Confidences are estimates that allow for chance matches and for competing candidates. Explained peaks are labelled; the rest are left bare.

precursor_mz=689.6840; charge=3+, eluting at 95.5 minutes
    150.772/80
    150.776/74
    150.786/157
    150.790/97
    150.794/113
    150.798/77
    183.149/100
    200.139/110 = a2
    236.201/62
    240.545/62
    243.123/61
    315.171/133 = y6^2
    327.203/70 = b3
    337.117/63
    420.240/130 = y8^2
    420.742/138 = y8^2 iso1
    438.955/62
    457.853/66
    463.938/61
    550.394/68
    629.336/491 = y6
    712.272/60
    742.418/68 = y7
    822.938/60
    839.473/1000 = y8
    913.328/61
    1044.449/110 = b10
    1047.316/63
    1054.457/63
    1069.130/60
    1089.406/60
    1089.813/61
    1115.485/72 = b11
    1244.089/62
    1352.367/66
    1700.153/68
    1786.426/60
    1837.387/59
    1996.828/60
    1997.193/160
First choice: NLVEDAGTEDAIPLPNVSGR, 0.90
PTMs: none
Precursor mass error: +1.0 ppm
Matched intensity: 51%
Protein match: SKP1-like protein (CHLRE_12g501200v5, A8IJ79)
Residues: 30-49
Observed mass: 2066.030 Da

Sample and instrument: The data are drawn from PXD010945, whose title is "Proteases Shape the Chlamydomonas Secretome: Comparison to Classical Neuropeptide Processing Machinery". Sample species: Chlamydomonas reinhardtii. Experimental condition: material: soluble secretome of mating gametes; extract: SDS-PAGE gel slice, tryptic digest. The proteins were cleaved with trypsin. For these measurements the instrument was Orbitrap Fusion.